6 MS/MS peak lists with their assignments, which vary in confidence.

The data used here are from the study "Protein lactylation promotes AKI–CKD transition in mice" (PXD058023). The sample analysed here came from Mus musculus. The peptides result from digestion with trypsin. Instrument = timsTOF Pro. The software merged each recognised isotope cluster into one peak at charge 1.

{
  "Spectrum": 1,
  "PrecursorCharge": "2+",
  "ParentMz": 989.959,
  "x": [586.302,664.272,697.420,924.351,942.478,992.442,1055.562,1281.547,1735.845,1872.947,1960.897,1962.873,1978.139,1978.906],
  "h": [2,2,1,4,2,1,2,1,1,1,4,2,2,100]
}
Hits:
#1 K(+86.04)LEEDQIIMEDQNC(+57.02)K (0.40)
Annotation:
664.272 y5
924.351 y7
942.478 b7
1055.562 b8
1978.906 precursor

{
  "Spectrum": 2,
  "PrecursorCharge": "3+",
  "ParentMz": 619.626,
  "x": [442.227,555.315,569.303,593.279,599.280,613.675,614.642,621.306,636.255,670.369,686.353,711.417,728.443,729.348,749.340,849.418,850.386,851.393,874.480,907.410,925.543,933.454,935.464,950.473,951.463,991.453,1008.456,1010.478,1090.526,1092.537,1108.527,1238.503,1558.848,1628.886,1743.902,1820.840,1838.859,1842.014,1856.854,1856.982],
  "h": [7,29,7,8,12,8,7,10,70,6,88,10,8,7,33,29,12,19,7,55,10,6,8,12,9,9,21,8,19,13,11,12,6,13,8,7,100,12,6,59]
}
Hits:
#1 K(+70.04)GADIMYTGTLDC(+57.02)WR (0.40)
Annotation:
636.255 y4
749.340 y5
850.386 y6
907.410 y7
1008.456 y8
442.227 b4
555.315 b5
686.353 b6
849.418 b7
950.473 b8
1108.527 b10
1090.526 b10-18
1856.854 precursor

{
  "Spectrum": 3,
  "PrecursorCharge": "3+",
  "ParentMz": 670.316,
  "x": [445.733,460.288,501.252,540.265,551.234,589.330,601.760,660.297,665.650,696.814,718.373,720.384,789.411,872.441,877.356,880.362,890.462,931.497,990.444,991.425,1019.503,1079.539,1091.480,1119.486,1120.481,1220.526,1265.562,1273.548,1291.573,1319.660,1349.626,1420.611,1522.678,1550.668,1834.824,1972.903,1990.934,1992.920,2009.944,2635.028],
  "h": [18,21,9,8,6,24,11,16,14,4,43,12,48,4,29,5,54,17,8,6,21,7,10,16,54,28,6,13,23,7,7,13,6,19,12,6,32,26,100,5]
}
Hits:
#1 KMEDGVGC(+57.02)LETAEEAK(+86.04)R (0.90)
From protein: Myosin-9 (Myh9, Q8VDD5)
Annotation:
460.288 y3
589.330 y4
718.373 y5
789.411 y6
890.462 y7
445.733 y7^2
1019.503 y8
1349.626 y11
660.297 b6
877.356 b8
990.444 b9
1119.486 b10
1220.526 b11
1291.573 b12
1420.611 b13
1834.824 b16
872.441 y7-18
501.252 y8-18^2
551.234 b10-18^2
601.760 b11-18^2
1273.548 b12-18

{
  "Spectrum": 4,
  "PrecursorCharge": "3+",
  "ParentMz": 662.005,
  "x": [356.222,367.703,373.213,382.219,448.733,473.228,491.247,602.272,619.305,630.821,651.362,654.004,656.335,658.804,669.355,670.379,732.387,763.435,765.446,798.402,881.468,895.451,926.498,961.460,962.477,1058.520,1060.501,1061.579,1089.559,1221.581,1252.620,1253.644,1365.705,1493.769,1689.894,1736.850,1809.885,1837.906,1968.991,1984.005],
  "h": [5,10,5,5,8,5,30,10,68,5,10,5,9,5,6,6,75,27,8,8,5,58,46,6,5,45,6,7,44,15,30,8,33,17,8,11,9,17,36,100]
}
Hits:
#1 KYGK(+86.04)SLYYYIQQDTK (0.60)
#2 K(+86.04)YGKSLYYYIQQDTK (0.30)
Too few site-determining ions to place the modification firmly.
From protein: Annexin A2 (Anxa2, P07356)
Annotation for the leading candidate:
491.247 y4
619.305 y5
732.387 y6
895.451 y7
1058.520 y8
1221.581 y9
763.435 b6
382.219 b6^2
926.498 b7
1089.559 b8
1252.620 b9
1365.705 b10
1493.769 b11
1736.850 b13
1837.906 b14
473.228 y4-18
602.272 y5-17
373.213 b6-18^2
656.335 precursor-17^3
1984.005 precursor

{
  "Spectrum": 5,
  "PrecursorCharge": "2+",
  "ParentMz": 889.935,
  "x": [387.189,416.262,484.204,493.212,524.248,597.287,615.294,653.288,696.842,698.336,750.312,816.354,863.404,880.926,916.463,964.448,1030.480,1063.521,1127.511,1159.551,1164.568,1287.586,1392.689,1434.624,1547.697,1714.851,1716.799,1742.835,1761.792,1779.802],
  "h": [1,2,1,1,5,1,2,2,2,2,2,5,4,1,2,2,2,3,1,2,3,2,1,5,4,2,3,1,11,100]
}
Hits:
#1 ETGVDLTK(+72.02)DNM(+15.99)ALQR (0.40)
Annotation:
416.262 y3
863.404 y7
1063.521 y8
1164.568 y9
1392.689 y11
696.842 y11^2
387.189 b4
615.294 b6
916.463 b8
484.204 b5-18
597.287 b6-18
698.336 b7-18
880.926 precursor-18^2

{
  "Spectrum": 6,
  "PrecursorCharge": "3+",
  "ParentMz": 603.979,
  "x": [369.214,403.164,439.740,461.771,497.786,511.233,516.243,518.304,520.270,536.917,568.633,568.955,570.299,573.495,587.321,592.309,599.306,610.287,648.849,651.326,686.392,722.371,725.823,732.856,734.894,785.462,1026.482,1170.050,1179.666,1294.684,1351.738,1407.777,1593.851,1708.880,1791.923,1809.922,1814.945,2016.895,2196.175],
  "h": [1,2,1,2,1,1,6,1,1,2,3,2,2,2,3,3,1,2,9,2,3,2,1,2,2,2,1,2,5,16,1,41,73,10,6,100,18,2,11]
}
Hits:
#1 TDWLDGK(+72.02)HVVFGHVK (0.85)
From protein: Peptidyl-prolyl cis-trans isomerase F, mitochondrial (Ppif, Q99KR7)
Annotation:
587.321 y5
686.392 y6
785.462 y7
461.771 y8^2
1179.666 y10
1294.684 y11
1407.777 y12
1593.851 y13
1708.880 y14
403.164 b3
516.243 b4
570.299 y5-17
1809.922 precursor